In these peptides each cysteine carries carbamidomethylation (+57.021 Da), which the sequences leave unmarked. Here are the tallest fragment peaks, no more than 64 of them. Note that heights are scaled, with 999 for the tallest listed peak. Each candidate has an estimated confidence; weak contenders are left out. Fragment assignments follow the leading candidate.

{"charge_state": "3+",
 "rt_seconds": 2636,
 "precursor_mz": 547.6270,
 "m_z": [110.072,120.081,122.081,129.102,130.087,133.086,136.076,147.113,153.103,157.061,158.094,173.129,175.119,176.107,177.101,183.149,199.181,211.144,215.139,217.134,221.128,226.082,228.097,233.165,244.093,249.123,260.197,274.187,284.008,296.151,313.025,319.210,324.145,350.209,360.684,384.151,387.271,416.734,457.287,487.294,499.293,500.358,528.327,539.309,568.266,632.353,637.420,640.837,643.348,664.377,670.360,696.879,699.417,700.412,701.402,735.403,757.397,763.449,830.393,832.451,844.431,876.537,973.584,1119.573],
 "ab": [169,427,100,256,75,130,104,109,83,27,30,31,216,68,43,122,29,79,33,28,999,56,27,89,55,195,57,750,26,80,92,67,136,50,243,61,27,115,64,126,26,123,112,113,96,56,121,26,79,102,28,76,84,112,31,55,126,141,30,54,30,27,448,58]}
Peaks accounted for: {"immonium F": 120.081, "y1-NH3": 158.094, "y1": 175.119, "internal PI-CO": 183.149, "internal PI": 211.144, "a2": 221.128, "b2": 249.123, "y2": 274.187, "y8 2+": 487.294, "y5": 664.377, "y13 2+": 696.879, "y6": 763.449, "y7": 876.537, "y8": 973.584}
Putative peptide: TFSSSSAPIVFKDVR, 99%
Taxon: Homo sapiens | Residues whose order the peaks leave open: T1-F2, S3-A7, F11-D13

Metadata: The sample was sourced from Homo sapiens. Fragmentation mode: HCD.